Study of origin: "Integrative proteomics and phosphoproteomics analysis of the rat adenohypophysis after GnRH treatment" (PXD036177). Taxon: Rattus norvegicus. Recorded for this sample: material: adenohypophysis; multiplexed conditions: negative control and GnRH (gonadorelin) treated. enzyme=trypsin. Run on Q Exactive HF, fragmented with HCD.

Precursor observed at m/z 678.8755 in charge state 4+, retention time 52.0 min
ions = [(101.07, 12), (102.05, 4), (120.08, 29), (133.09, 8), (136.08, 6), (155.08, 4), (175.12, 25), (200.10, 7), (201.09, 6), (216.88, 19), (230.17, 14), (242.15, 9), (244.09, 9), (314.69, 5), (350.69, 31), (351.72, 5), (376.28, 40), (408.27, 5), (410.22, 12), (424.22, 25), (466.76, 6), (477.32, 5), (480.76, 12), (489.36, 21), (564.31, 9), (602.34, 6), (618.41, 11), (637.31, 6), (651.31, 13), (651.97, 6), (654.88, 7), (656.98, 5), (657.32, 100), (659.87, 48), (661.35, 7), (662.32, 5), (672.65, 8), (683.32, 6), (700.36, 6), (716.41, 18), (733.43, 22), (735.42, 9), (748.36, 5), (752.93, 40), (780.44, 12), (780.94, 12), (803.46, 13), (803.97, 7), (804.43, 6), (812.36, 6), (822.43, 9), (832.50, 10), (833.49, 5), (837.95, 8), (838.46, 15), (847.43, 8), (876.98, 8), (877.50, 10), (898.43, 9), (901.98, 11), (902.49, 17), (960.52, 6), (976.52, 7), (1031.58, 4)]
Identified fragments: y1 +K[+229.1629] 376.28; y2 +T 477.32; y4^2 +PQ 351.72; y10^2 654.88; y12^2 +PV 752.93; y13^2 +T 803.46; y14^2 +F 876.98; b4 700.36; b4^2 350.69; b5 +F 847.43; b5^2 424.22; b6 +L 960.52; b6^2 480.76; imm. Q 101.07; imm. F 120.08; cleaved tag 230.17
Candidates, best first:
* [+229.1629]-FAHDFLFTPVEASLLAPQTK[+229.1629] with a sodium ion in place of a proton (+21.982 Da) (unlocalised) (confidence 40%)